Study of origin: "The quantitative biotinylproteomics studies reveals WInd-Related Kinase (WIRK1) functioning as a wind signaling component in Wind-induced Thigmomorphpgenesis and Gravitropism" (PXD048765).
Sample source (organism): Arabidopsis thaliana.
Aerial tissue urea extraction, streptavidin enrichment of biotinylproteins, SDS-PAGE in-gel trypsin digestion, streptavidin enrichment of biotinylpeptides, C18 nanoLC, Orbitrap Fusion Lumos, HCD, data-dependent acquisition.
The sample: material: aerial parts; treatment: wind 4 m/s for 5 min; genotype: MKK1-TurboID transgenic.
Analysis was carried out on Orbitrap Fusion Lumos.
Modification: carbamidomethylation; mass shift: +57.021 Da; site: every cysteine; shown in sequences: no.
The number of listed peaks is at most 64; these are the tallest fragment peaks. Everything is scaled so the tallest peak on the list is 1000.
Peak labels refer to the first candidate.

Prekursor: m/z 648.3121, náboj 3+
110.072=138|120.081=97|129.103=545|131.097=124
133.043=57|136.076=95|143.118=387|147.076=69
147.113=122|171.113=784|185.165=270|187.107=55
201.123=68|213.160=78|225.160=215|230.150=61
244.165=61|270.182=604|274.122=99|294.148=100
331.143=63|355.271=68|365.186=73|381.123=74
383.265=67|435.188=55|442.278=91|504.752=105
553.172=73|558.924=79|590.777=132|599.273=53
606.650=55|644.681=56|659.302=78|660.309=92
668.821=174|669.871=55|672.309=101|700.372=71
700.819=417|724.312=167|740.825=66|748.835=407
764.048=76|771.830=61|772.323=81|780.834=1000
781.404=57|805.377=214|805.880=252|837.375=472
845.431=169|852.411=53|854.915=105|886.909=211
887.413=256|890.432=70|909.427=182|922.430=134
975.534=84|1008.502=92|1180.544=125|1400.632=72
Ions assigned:
* 129.103 = y1-H2O
* 133.043 = C(cam) immonium
* 136.076 = Y immonium
* 143.118 = a2
* 147.113 = y1
* 171.113 = b2
* 185.165 = int. VI-CO
* 213.160 = int. VI
* 230.150 = y2-CH4SO
* 270.182 = b3
* 274.122 = int. IC
* 294.148 = y2
* 331.143 = int. ICG
* 355.271 = a4
* 365.186 = y3
* 381.123 = int. CGY
* 383.265 = b4
* 435.188 = int. YGDV
* 504.752 = y10^2+
* 590.777 = y12^2+
* 660.309 = y7-CH4SO
* 668.821 = y14-CH4SO^2+
* 672.309 = y13^2+
* 700.819 = y14^2+
* 724.312 = y7
* 748.835 = y15-CH4SO^2+
* 771.830 = y15-H2O^2+
* 772.323 = y15-NH3^2+
* 780.834 = y15^2+
* 805.377 = y16-CH4SO^2+
* 805.880 = y16-CH4SO^2+ iso1
* 837.375 = y16^2+
* 845.431 = y9-CH4SO
* 852.411 = y8
* 854.915 = y17-CH4SO^2+
* 886.909 = y17^2+
* 887.413 = y17^2+ iso1
* 890.432 = y18-CH4SO^2+
* 909.427 = y9
* 922.430 = y18^2+
* 1008.502 = y10
* 1180.544 = y12
* 1400.632 = y14
Assignment: VAVICGYGDVGKGCAAAM[+15.9949]K
How sure: 99%
Molecular formula: C81H135N23O26S3 | Bonds covered: 14 of 18 | Neutral mass: 1941.914 Da | Stretches of unproven order: G8-D9, G13-A16